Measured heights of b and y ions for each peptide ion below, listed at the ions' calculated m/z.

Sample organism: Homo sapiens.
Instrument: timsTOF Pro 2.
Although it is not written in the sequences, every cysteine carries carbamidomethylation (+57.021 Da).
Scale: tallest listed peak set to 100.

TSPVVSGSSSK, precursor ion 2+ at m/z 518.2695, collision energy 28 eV
m/z = 234.145, I = 32, ion = y2+
m/z = 385.208, I = 23, ion = b4+
m/z = 465.230, I = 39, ion = y5+
m/z = 552.262, I = 100, ion = y6+
m/z = 571.309, I = 24, ion = b6+
m/z = 651.331, I = 73, ion = y7+
m/z = 750.399, I = 21, ion = y8+
m/z = 802.394, I = 5, ion = b9+
m/z = 847.452, I = 54, ion = y9+

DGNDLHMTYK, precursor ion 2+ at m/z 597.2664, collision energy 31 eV
m/z = 287.099, I = 19, ion = b3+
m/z = 310.176, I = 15, ion = y2+
m/z = 402.126, I = 96, ion = b4+
m/z = 411.224, I = 13, ion = y3+
m/z = 515.210, I = 19, ion = b5+
m/z = 542.264, I = 74, ion = y4+
m/z = 652.269, I = 46, ion = b6+
m/z = 679.323, I = 100, ion = y5+
m/z = 783.309, I = 55, ion = b7+
m/z = 792.407, I = 28, ion = y6+
m/z = 884.357, I = 35, ion = b8+
m/z = 907.434, I = 40, ion = y7+
m/z = 1021.477, I = 32, ion = y8+
m/z = 1047.420, I = 11, ion = b9+
m/z = 1078.499, I = 7, ion = y9+

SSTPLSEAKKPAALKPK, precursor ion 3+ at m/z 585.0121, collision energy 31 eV
m/z = 244.166, I = 7, ion = y2+
m/z = 276.119, I = 4, ion = b3+
m/z = 362.739, I = 6, ion = y7++
m/z = 372.261, I = 4, ion = y3+
m/z = 373.172, I = 3, ion = b4+
m/z = 426.787, I = 6, ion = y8++
m/z = 485.345, I = 2, ion = y4+
m/z = 486.256, I = 3, ion = b5+
m/z = 490.834, I = 2, ion = y9++
m/z = 515.282, I = 1, ion = b10++
m/z = 526.353, I = 4, ion = y10++
m/z = 556.382, I = 6, ion = y5+
m/z = 563.809, I = 5, ion = b11++
m/z = 590.874, I = 15, ion = y11++
m/z = 599.327, I = 3, ion = b12++
m/z = 627.419, I = 4, ion = y6+
m/z = 634.390, I = 27, ion = y12++
m/z = 690.932, I = 13, ion = y13++
m/z = 691.388, I = 3, ion = b14++
m/z = 702.330, I = 4, ion = b7+
m/z = 724.472, I = 29, ion = y7+
m/z = 739.459, I = 100, ion = y14++
m/z = 755.435, I = 2, ion = b15++
m/z = 789.983, I = 29, ion = y15++
m/z = 833.499, I = 11, ion = y16++
m/z = 852.567, I = 8, ion = y8+
m/z = 980.661, I = 4, ion = y9+
m/z = 1029.557, I = 2, ion = b10+
m/z = 1051.699, I = 5, ion = y10+
m/z = 1180.741, I = 1, ion = y11+
m/z = 1267.773, I = 1, ion = y12+
m/z = 1268.684, I = 2, ion = b13+
m/z = 1380.857, I = 2, ion = y13+

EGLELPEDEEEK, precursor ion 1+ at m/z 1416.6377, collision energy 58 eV
m/z = 534.241, I = 58, ion = y4+
m/z = 542.282, I = 46, ion = b5+
m/z = 649.268, I = 71, ion = y5+
m/z = 875.363, I = 100, ion = y7+
m/z = 883.404, I = 29, ion = b8+
m/z = 988.447, I = 42, ion = y8+
m/z = 1012.447, I = 56, ion = b9+
m/z = 1117.490, I = 37, ion = y9+
m/z = 1287.595, I = 18, ion = y11+

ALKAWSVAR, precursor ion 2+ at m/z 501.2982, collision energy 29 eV
m/z = 246.156, I = 3, ion = y2+
m/z = 313.223, I = 6, ion = b3+
m/z = 345.224, I = 3, ion = y3+
m/z = 384.261, I = 11, ion = b4+
m/z = 432.257, I = 27, ion = y4+
m/z = 570.340, I = 8, ion = b5+
m/z = 618.336, I = 72, ion = y5+
m/z = 657.372, I = 1, ion = b6+
m/z = 689.373, I = 100, ion = y6+
m/z = 756.440, I = 2, ion = b7+
m/z = 817.468, I = 35, ion = y7+
m/z = 827.477, I = 2, ion = b8+
m/z = 930.552, I = 1, ion = y8+

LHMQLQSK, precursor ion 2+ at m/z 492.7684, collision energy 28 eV
m/z = 234.145, I = 4, ion = y2+
m/z = 251.150, I = 31, ion = b2+
m/z = 362.203, I = 13, ion = y3+
m/z = 382.191, I = 18, ion = b3+
m/z = 475.287, I = 24, ion = y4+
m/z = 510.249, I = 30, ion = b4+
m/z = 603.346, I = 25, ion = y5+
m/z = 623.333, I = 18, ion = b5+
m/z = 734.387, I = 100, ion = y6+
m/z = 751.392, I = 9, ion = b6+
m/z = 838.424, I = 7, ion = b7+
m/z = 871.445, I = 8, ion = y7+